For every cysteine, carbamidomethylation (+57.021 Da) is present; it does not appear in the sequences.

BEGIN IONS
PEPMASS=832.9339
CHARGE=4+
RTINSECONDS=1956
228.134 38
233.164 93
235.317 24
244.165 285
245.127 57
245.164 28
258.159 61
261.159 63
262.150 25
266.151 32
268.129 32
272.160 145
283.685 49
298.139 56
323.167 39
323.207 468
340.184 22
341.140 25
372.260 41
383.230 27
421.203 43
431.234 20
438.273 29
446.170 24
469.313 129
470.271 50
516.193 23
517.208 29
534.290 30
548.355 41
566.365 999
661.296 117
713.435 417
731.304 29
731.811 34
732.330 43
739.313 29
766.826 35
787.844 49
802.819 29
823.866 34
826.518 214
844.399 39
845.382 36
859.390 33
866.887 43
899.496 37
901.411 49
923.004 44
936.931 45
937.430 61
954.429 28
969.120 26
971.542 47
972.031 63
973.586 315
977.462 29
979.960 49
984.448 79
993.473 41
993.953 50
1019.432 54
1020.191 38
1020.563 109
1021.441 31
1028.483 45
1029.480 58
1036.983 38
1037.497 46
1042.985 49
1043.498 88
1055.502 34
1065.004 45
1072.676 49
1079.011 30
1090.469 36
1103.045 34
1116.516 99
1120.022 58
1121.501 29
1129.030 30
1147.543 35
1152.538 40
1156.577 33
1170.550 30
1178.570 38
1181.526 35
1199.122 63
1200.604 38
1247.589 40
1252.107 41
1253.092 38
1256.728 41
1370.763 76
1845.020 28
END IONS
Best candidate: TVAPSTCSKPTCPPPELLGGPSVFIFPPKPK with a sodium ion in place of a proton (+21.982 Da) (unlocalised) [90%]
Peak annotations:
228.134  int(LGG)
233.164  int(FI-CO)
244.165  y2
245.127  int(FP)
261.159  int(FI)
272.160  b3
283.685  y5++
323.207  int(PPK)
372.260  y3
446.170  int(PSTC)
469.313  y4
566.365  y5
661.296  int(PSTCSK)
713.435  y6
826.518  y7
866.887  b16++
923.004  y17++
971.542  y18++
973.586  y8
979.960  b18++
1028.483  b20-NH3++
1036.983  b20++
1072.676  y9
1120.022  b22-H2O++
1129.030  b22++
1178.570  b23++
1199.122  y22++
1252.107  b24++
1256.728  y11
1370.763  y13
1845.020  y17

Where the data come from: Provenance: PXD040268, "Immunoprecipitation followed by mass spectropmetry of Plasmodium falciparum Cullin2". The material is from Plasmodium falciparum 3D7. Experimental condition: material: asexual blood-stage parasites (saponin-isolated); extract: anti-HA immunoprecipitate. Enzymatic digestion was performed using trypsin. Instrument: Q Exactive HF (fragmentation by HCD).